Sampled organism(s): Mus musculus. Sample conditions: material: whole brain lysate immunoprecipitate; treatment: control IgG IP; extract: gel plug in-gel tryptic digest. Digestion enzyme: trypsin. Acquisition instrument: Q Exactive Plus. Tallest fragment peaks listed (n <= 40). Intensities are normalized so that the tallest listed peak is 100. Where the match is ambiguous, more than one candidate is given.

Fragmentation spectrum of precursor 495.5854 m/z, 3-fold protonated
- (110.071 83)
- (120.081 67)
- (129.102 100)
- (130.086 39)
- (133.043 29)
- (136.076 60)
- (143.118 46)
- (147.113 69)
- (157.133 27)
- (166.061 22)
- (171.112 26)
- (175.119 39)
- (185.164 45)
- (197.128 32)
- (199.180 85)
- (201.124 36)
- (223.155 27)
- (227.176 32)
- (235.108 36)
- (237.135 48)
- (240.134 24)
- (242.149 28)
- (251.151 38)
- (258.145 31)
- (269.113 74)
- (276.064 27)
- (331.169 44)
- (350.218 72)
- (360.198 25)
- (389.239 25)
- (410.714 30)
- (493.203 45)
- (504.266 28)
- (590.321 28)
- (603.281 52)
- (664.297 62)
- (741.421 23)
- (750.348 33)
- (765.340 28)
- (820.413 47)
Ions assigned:
147.113: y1
389.239: y3
504.266: y4
664.297: y5
765.340: y6
350.218: b3
129.102: y1-H2O
130.086: y1-NH3
258.145: y2-H2O
185.164: a2
110.071: imm(H)
133.043: imm(C(cam))
Possible peptides:
  IVHLQETC[+57.0215]DLEK (confidence 0.99)
Molecular formula: C63H105N17O22S
Mass error: +0.2 ppm
Explained intensity: 36%
Bonds covered: 6 of 11
From protein: Neurolysin, mitochondrial (Nln, Q91YP2)
Location: 146-157
Measured neutral mass: 1483.734 Da
Stretches of unproven order: I1-H3, L4-E6, L10-E11